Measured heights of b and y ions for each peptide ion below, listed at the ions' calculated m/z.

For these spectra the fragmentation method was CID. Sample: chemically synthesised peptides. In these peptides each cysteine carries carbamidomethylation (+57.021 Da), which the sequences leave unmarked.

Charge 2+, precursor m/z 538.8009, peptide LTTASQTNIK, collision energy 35
215.139/24 "b2" | 260.197/3 "y2" | 374.240/9 "y3"
387.224/11 "b4" | 431.735/36 "y8(2+)" | 474.256/6 "b5"
475.287/18 "y4" | 482.259/8 "y9(2+)" | 602.314/8 "b6"
603.346/15 "y5" | 690.378/61 "y6" | 703.362/5 "b7"
761.415/27 "y7" | 817.405/3 "b8" | 862.463/100 "y8"
930.489/11 "b9" | 963.511/5 "y9"

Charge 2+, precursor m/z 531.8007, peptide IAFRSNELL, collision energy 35
185.128/6 "b2" | 245.186/21 "y2" | 374.229/2 "y3"
409.711/32 "b7(2+)" | 439.740/3 "y7(2+)" | 466.253/100 "b8(2+)"
475.259/6 "y8(2+)" | 488.298/8 "b4" | 575.330/4 "b5"
689.373/5 "b6" | 731.405/4 "y6" | 818.416/80 "b7"
878.473/24 "y7" | 931.500/29 "b8" | 949.510/4 "y8"

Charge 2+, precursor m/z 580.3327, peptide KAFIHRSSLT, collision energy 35
200.139/4 "b2" | 233.150/2 "y2" | 347.208/6 "b3"
350.690/6 "y6(2+)" | 377.230/1 "b6(2+)" | 407.214/5 "y4"
420.746/6 "b7(2+)" | 460.292/17 "b4" | 464.262/18 "b8(2+)"
480.767/16 "y8(2+)" | 516.285/49 "y9(2+)" | 520.804/100 "b9(2+)"
563.315/35 "y5" | 597.351/12 "b5" | 700.374/66 "y6"
753.452/10 "b6" | 813.458/33 "y7" | 840.484/2 "b7"
927.516/4 "b8" | 960.526/35 "y8" | 1031.563/28 "y9"
1040.600/2 "b9"

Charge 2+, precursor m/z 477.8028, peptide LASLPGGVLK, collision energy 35
185.128/26 "b2" | 272.160/11 "b3" | 285.684/8 "y6(2+)"
385.245/18 "b4" | 570.361/100 "y6" | 683.445/11 "y7"
770.477/95 "y8" | 808.493/5 "b9" | 841.514/5 "y9"

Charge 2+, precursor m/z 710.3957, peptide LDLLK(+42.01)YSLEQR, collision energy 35
229.118/2 "b2" | 303.178/19 "y2" | 316.672/2 "y5(2+)"
342.202/16 "b3" | 398.203/3 "y6(2+)" | 432.220/40 "y3"
455.286/8 "b4" | 483.256/4 "y7(2+)" | 494.789/2 "b8(2+)"
539.798/8 "y8(2+)" | 545.304/26 "y4" | 559.311/4 "b9(2+)"
596.340/33 "y9(2+)" | 623.340/2 "b10(2+)" | 625.392/61 "b5"
632.336/60 "y5" | 653.854/7 "y10(2+)" | 788.455/33 "b6"
795.400/100 "y6" | 875.487/9 "b7" | 965.505/41 "y7"
988.571/19 "b8" | 1078.589/10 "y8" | 1117.614/13 "b9"
1191.673/2 "y9" | 1245.672/10 "b10" | 1306.700/1 "y10"

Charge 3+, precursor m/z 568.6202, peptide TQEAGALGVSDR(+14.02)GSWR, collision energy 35
230.114/8 "b2" | 338.188/1 "y5(2+)" | 359.156/3 "b3"
430.193/2 "b4" | 487.215/1 "b5" | 488.752/1 "y8(2+)"
517.262/5 "y9(2+)" | 558.252/1 "b6" | 609.323/3 "y11(2+)"
637.834/12 "y12(2+)" | 671.336/1 "b7" | 673.352/17 "y13(2+)"
675.369/2 "y5" | 728.357/3 "b8" | 737.873/100 "y14(2+)"

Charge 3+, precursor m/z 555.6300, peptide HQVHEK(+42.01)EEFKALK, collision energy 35
183.100/1 "b3(2+)" | 230.168/1 "y4(2+)" | 251.630/4 "b4(2+)"
260.197/9 "y2" | 266.125/14 "b2" | 303.702/3 "y5(2+)"
316.151/7 "b5(2+)" | 331.234/13 "y3" | 365.193/12 "b3"
368.224/3 "y6(2+)" | 401.204/25 "b6(2+)" | 432.745/8 "y7(2+)"
459.329/8 "y4" | 465.725/36 "b7(2+)" | 502.252/35 "b4"
517.798/28 "y8(2+)" | 582.319/31 "y9(2+)" | 603.781/31 "b9(2+)"
606.397/13 "y5" | 631.295/18 "b5" | 650.848/22 "y10(2+)"
667.828/27 "b10(2+)" | 700.383/68 "y11(2+)" | 703.347/35 "b11(2+)"
735.440/17 "y6" | 759.889/100 "b12(2+)" | 764.412/55 "y12(2+)"
801.400/6 "b6" | 864.483/17 "y7" | 930.443/5 "b7"
1034.588/9 "y8" | 1059.485/6 "b8" | 1163.631/6 "y9"
1206.554/6 "b9"

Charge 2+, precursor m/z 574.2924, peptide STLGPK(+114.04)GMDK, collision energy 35
189.087/3 "b2" | 262.140/3 "y2" | 359.193/6 "b4"
393.180/2 "y3" | 395.200/9 "y6(2+)" | 423.711/19 "y7(2+)"
450.202/17 "y4" | 456.245/2 "b5" | 480.253/100 "y8(2+)"
530.776/5 "y9(2+)" | 692.340/1 "y5" | 698.383/10 "b6"
755.405/1 "b7" | 789.392/32 "y6" | 846.414/68 "y7"
886.445/4 "b8" | 959.498/12 "y8" | 1001.472/7 "b9"

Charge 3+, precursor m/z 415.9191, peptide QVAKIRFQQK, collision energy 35
147.113/5 "y1" | 228.134/2 "b2" | 275.171/2 "y2"
353.703/11 "y5(2+)" | 410.245/100 "y6(2+)" | 422.264/4 "b7(2+)"
474.293/16 "y7(2+)" | 486.293/13 "b8(2+)" | 509.811/94 "y8(2+)"
550.298/33 "y4" | 559.346/23 "y9(2+)"

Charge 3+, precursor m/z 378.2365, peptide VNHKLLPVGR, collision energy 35
214.634/54 "y4(2+)" | 232.140/9 "y2" | 271.176/5 "y5(2+)"
296.682/5 "b5(2+)" | 331.209/16 "y3" | 351.178/3 "b3"
353.224/100 "b6(2+)" | 391.766/4 "y7(2+)" | 401.750/4 "b7(2+)"
428.262/88 "y4" | 451.285/3 "b8(2+)" | 460.295/26 "y8(2+)"
479.272/3 "b4" | 479.795/1 "b9(2+)" | 517.317/18 "y9(2+)"
541.346/4 "y5" | 592.357/6 "b5" | 654.430/2 "y6"
705.441/17 "b6"

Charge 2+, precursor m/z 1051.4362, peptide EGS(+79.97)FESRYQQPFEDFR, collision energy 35
322.187/82 "y2" | 437.214/11 "y3" | 566.257/5 "y4"
693.333/16 "y10(2+)" | 713.325/3 "y5" | 736.849/99 "y11(2+)"
801.371/28 "y12(2+)" | 810.378/86 "y6" | 833.333/4 "b13(2+)"
873.314/2 "b7" | 874.905/100 "y13(2+)" | 938.437/43 "y7"
958.404/34 "y14(2+)" | 964.380/4 "b15(2+)" | 986.915/6 "y15(2+)"
1036.377/1 "b8" | 1066.495/9 "y8" | 1164.436/1 "b9"
1229.559/22 "y9" | 1292.494/3 "b10" | 1385.660/1 "y10"
1472.692/1 "y11" | 1665.658/21 "b13" | 1780.685/7 "b14"
1927.753/2 "b15"

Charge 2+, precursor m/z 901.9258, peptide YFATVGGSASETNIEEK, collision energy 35
276.155/3 "y2" | 311.139/8 "b2" | 382.176/2 "b3"
405.198/7 "y3" | 483.224/6 "b4" | 510.746/6 "y9(2+)"
518.282/5 "y4" | 554.262/5 "y10(2+)" | 582.292/7 "b5"
611.283/1 "y12(2+)" | 632.325/10 "y5" | 639.314/4 "b6"
660.818/3 "y13(2+)" | 696.335/2 "b7" | 711.341/6 "y14(2+)"
733.373/17 "y6" | 746.860/12 "y15(2+)" | 783.367/4 "b8"
820.394/5 "y16(2+)" | 854.404/4 "b9" | 862.415/12 "y7"
941.436/7 "b10" | 949.447/33 "y8" | 1020.484/14 "y9"
1070.479/9 "b11" | 1107.516/10 "y10" | 1164.538/24 "y11"
1171.527/2 "b12" | 1221.559/100 "y12" | 1285.570/3 "b13"
1320.628/14 "y13" | 1398.654/11 "b14" | 1421.675/10 "y14"
1492.713/3 "y15" | 1527.696/5 "b15" | 1639.781/1 "y16"
1656.739/5 "b16"